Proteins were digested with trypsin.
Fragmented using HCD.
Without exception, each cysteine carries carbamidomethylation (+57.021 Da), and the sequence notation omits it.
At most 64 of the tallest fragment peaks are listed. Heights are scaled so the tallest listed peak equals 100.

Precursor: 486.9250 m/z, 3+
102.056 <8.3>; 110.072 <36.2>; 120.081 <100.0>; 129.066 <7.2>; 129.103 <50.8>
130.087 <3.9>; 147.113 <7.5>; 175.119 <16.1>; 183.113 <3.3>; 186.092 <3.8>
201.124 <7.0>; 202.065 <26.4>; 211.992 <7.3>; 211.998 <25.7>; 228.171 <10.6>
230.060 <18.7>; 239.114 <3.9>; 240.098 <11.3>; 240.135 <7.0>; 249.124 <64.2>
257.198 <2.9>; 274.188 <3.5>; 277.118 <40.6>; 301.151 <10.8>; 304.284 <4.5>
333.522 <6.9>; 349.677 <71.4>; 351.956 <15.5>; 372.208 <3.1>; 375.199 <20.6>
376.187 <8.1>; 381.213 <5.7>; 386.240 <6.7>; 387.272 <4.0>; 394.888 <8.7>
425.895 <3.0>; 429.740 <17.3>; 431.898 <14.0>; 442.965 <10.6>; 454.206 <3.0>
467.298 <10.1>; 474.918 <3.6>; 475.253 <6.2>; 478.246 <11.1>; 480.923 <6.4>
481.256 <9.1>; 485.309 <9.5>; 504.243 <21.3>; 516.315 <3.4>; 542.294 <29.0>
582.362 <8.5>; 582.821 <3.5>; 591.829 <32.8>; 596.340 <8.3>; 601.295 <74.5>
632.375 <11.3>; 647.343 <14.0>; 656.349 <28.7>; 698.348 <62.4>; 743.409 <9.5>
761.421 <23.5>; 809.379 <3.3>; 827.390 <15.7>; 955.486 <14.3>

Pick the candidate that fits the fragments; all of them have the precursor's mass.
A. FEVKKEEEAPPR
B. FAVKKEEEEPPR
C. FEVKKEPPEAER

Answer: C

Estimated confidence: secure, 99%
Fragment ions: 102.056 imm E; 120.081 imm F; 175.119 y(1); 228.171 int VK; 249.124 a(2); 257.198 int KK; 277.118 b(2); 301.151 y(5)²⁺; 349.677 y(6)²⁺; 372.208 b(6)-H2O²⁺; 375.199 y(3); 376.187 b(3); 381.213 b(6)²⁺; 386.240 int KKE; 394.888 y(10)³⁺; 429.740 b(7)²⁺; 478.246 y(8)²⁺; 480.923 precursor-H2O³⁺; 481.256 precursor-H2O³⁺ isotope; 485.309 int EVKK; 504.243 y(4); 542.294 y(9)²⁺; 582.821 y(10)-H2O²⁺; 591.829 y(10)²⁺; 601.295 y(5); 632.375 b(5); 647.343 y(11)-H2O²⁺; 656.349 y(11)²⁺; 698.348 y(6); 743.409 b(6)-H2O; 761.421 b(6); 809.379 y(7)-H2O; 827.390 y(7); 955.486 y(8)